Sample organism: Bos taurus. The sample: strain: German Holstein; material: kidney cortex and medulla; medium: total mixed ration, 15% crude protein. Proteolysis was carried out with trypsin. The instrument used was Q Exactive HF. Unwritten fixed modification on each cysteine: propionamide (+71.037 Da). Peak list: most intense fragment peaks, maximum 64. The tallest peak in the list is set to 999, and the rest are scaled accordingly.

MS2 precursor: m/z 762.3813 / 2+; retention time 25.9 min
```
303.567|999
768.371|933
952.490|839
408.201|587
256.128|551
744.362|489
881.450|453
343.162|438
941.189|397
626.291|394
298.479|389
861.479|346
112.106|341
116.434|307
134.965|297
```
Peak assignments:
mz,ion
408.201,y4
768.371,y8
881.450,y9
952.490,y10
256.128,b3
343.162,b4
Rank 1: PSASTQALSSSVSSSK (90%)
Mods: none; Explained intensity: 49%; Bonds covered: 6 of 15; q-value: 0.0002; Protein match: DNA damage-binding protein 1 (DDB1, A1A4K3); Residues: 754-769; Organism: Bos taurus; Precursor neutral mass: 1522.748 Da; Order taken from the database: P1-A3, T5-Q6, S9-V12, S13-K16